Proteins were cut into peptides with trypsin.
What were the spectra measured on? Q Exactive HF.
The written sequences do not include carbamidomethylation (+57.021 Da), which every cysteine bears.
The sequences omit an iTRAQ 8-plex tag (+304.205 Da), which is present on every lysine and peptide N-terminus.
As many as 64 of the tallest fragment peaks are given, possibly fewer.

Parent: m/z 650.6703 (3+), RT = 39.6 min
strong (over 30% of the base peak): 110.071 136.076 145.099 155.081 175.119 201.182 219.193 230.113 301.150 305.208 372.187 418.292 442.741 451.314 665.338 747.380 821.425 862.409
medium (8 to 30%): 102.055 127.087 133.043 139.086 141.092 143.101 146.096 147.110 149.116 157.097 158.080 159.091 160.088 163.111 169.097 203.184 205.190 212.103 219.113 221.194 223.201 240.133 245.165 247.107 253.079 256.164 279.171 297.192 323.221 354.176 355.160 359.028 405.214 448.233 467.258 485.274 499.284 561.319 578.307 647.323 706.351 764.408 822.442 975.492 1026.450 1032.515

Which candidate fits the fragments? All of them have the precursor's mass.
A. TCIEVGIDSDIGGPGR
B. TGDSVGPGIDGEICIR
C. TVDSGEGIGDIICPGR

B.

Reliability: firm, 99%
Peak identities: {"102.055": "immonium E", "133.043": "immonium C(cam)", "175.119": "y(1)", "212.103": "GPG internal", "448.233": "y(3)", "561.319": "y(4)", "578.307": "b(3)", "647.323": "b(4)-H2O", "665.338": "b(4)", "747.380": "y(6)", "764.408": "b(5)", "821.425": "b(6)", "862.409": "y(7)", "975.492": "b(8)", "1032.515": "y(9)"}